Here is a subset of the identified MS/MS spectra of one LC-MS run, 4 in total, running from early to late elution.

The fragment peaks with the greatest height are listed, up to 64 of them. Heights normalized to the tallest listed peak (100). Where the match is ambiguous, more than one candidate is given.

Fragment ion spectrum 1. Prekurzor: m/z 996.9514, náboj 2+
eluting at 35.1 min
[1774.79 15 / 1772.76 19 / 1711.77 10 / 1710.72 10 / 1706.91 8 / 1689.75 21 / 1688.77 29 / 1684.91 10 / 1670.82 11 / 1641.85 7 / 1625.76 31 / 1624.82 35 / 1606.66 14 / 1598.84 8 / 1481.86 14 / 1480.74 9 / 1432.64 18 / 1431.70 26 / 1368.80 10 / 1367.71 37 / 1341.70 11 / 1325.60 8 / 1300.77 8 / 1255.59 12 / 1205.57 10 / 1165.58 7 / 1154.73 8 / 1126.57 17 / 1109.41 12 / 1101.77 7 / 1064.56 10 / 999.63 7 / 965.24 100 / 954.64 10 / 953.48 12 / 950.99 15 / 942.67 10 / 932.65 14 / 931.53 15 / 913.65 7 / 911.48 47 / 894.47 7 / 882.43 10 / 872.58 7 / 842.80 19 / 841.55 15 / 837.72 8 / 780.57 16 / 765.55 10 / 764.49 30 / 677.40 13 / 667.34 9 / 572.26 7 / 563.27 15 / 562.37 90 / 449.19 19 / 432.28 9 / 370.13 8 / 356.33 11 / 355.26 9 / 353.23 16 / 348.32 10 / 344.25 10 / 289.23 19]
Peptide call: (ac)-M(ox)EDEK(itraq8)SFSDIC(cam)GGR
Assignment confidence: 0.99
Fragment annotation: y3 289.23; y4-17 432.28; y4 449.19; y5 562.37; b4 563.27; y6 677.40; y7 764.49; y7 13C 765.55; y11(2+) 780.57; b12-18(2+) 872.58; y8-17 894.47; y8 911.48; b6-18 1064.56; b9 1431.70; b9 13C 1432.64

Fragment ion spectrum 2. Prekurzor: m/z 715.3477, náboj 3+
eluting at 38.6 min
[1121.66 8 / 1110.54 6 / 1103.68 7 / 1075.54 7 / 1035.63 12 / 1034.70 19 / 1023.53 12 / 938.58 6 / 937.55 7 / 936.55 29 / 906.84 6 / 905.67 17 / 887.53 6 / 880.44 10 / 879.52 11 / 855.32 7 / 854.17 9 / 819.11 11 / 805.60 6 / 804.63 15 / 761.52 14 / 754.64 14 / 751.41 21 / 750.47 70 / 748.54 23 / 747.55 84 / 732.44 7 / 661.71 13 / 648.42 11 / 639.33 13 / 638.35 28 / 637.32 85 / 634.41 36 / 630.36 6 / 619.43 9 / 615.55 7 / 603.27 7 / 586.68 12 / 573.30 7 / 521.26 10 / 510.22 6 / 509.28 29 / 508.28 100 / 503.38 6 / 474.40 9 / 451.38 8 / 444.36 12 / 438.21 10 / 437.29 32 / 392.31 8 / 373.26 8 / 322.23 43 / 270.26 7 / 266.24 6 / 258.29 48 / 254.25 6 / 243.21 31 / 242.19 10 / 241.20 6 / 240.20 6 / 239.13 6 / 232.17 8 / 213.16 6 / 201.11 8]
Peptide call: (itraq8)-SELLGTESSGELEADM(ox)R
Assignment confidence: 0.99
Fragment annotation: y2 322.23; b1 392.31; y3 437.29; y3 13C 438.21; y4 508.28; y4 13C 509.28; b2 521.26; y5-18 619.43; b3 634.41; y5 637.32; y5 13C 638.35; y6-18 732.44; b4 747.55; b4 13C 748.54; y6 750.47; y6 13C 751.41; b12(2+) 754.64; b5 804.63; b5 13C 805.60; b13(2+) 819.11; y7 879.52; b6-18 887.53; b6 905.67; b6 13C 906.84; y8 936.55; y8 13C 937.55; y9 1023.53; b7 1034.70; b7 13C 1035.63; b8-18 1103.68; y10 1110.54; b8 1121.66

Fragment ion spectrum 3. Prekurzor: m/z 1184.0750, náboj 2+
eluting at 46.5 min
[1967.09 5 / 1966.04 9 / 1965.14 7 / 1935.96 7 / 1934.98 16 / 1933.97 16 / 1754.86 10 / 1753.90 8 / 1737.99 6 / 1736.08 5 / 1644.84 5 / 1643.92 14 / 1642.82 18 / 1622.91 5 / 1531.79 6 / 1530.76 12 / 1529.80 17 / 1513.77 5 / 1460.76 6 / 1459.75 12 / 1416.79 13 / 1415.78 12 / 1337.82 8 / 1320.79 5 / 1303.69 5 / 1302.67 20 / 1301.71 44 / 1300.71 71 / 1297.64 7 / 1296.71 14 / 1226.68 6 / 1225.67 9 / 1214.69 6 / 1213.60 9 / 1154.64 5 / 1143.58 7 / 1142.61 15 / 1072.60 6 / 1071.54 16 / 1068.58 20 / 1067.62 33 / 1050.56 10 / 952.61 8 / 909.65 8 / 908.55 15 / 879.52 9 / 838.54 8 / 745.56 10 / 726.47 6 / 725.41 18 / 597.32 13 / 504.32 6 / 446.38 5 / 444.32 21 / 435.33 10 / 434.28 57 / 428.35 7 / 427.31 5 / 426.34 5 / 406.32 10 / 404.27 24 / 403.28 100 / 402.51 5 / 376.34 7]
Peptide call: (itraq8)-EYQLNDSAAYYLNDLDR
Assignment confidence: 0.99
Fragment annotation: y3 403.28; y3 13C 404.27; a1 406.32; b1 434.28; b1 13C 435.33; b2 597.32; b3 725.41; b3 13C 726.47; y6 745.56; b4 838.54; y7 908.55; y7 13C 909.65; b5 952.61; b6-17 1050.56; b6 1067.62; b6 13C 1068.58; y8 1071.54; y8 13C 1072.60; y9 1142.61; y9 13C 1143.58; b7 1154.64; y10 1213.60; y10 13C 1214.69; b8 1225.67; b8 13C 1226.68; b9 1296.71; b9 13C 1297.64; y11 1300.71; y11 13C 1301.71; y12 1415.78; y12 13C 1416.79; b10 1459.75; b10 13C 1460.76; y13 1529.80; y13 13C 1530.76; b11 1622.91; y14 1642.82; y14 13C 1643.92; b12 1736.08; y15-17 1753.90; y15-17 13C 1754.86; y16 1933.97; y16 13C 1934.98; b14 1965.14; b14 13C 1966.04

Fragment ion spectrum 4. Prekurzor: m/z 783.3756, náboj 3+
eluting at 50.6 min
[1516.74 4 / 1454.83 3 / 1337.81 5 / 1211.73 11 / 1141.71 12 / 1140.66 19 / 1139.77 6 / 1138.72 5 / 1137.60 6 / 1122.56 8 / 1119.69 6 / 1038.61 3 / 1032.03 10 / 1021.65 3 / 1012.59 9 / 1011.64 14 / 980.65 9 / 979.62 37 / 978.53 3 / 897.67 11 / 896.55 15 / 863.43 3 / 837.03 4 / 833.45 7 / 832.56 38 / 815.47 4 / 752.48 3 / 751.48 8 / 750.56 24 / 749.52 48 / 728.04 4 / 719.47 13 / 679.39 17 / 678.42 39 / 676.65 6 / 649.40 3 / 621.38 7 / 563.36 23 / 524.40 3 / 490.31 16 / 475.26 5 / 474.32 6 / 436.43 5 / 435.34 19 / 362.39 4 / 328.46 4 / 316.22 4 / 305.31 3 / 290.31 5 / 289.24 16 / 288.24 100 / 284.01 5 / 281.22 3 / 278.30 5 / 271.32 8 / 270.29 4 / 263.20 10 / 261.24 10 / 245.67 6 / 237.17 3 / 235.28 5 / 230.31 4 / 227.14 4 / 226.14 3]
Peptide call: (itraq8)-GQNDLM(ox)GTAEDFADQFLR
Assignment confidence: 0.99
Fragment annotation: y2-18 270.29; y2-17 271.32; y2 288.24; b1 362.39; y3 435.34; y3 13C 436.43; b2 490.31; y4 563.36; y5 678.42; y5 13C 679.39; b4 719.47; y6 749.52; y6 13C 750.56; b5 832.56; b5 13C 833.45; y7 896.55; y7 13C 897.67; b6 979.62; b6 13C 980.65; y8 1011.64; y8 13C 1012.59; b8-18 1119.69; b8 1137.60; b8 13C 1138.72; y9 1140.66; y9 13C 1141.71; y10 1211.73; b10 1337.81; y13 1516.74

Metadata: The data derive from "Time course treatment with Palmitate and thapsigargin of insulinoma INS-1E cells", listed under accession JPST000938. This one is from Rattus rattus. Sample details: material: INS-1E insulinoma cells; strain: INS-1E. The protease used was trypsin. The fragmentation method was CID, and the measurements were made on LTQ Orbitrap Velos. Low-resolution MS/MS; allow 0.5 m/z on fragment masses.